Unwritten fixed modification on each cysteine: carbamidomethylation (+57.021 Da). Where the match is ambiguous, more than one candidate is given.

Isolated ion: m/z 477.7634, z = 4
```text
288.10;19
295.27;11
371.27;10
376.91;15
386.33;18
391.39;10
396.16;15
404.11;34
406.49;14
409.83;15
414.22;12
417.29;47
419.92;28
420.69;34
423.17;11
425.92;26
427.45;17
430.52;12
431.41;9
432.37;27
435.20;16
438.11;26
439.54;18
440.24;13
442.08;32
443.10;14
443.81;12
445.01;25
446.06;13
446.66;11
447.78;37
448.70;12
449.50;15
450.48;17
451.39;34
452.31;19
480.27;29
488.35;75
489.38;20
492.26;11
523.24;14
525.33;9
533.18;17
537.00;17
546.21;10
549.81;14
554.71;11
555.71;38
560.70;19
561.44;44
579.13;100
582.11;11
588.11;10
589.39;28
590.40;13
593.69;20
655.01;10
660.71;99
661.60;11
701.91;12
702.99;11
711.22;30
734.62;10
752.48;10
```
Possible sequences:
- LNKIPDHIPQYTAELR: 99%
Elemental formula: C86H138N24O25
Monoisotopic mass: 1907.0265 Da
Matched intensity: 34%
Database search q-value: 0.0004
From protein: Slit homolog 2 protein (SLIT2, A0A8V0Y6V4)
Species: Gallus gallus
Order not fixed by the main ion series: L1-N2, K3-Q10, L15-R16
Fragment matches:
288.10 → y2 +LR
417.29 → y3 +E
488.35 → y4 +A
589.39 → y5 +T
752.48 → y6 +Y
561.44 → y14^3
579.13 → b10^2
660.71 → b11^2 +Y
451.39 → b4-H2O
590.40 → y5+i

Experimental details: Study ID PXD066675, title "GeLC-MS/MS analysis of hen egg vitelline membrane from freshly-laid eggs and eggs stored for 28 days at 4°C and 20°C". Organism: Gallus gallus. Sample conditions: strain: Lohmann Tradition laying hens; material: egg vitelline membrane; time: 0 days (freshly laid); treatment: none (freshly laid). Enzymatic digestion was performed using trypsin. Instrument | LTQ Orbitrap Velos. Fragments were measured at unit resolution, so match them within 0.5 m/z.